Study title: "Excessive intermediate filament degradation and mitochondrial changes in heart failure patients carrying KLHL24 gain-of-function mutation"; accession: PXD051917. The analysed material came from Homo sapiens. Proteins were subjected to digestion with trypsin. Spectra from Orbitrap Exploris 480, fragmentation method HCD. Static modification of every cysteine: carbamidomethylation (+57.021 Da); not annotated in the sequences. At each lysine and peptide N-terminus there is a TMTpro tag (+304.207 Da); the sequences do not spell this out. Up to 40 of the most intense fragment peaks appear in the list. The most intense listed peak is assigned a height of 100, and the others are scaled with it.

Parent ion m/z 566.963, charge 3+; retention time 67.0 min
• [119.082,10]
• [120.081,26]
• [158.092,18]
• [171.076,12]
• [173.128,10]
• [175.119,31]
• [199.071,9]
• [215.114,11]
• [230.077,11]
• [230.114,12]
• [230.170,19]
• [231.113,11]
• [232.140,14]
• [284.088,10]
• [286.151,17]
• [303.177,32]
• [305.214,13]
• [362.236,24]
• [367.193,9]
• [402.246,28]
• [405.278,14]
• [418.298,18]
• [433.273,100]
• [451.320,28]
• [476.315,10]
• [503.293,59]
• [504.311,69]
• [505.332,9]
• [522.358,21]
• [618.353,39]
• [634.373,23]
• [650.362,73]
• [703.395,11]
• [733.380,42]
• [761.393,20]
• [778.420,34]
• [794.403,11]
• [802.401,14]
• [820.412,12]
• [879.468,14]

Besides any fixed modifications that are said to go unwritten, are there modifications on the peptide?
None.

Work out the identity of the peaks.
{"imm F": 120.08, "y1-NH3": 158.09, "y1": 175.12, "y2-NH3": 215.11, "internal-ND": 230.08, "internal-TQ": 230.11, "y2": 232.14, "y3-NH3": 286.15, "y3": 303.18, "cleaved tag": 305.21, "b1": 362.24, "y4": 402.25, "a2": 405.28, "b2": 433.27, "a3": 476.32, "y5": 503.29, "b3": 504.31, "b4": 618.35, "y6": 650.36, "b5": 733.38, "y7-NH3": 761.39, "y7": 778.42, "b6-H2O": 802.40, "b6": 820.41, "y8": 879.47}

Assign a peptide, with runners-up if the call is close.
GAANDSTQFTVAGR, firm

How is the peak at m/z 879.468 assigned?
The signal at m/z 879.468 is annotated y8: the last 8 residues (TQFTVAGR), charge 1+.

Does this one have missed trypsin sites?
It has none.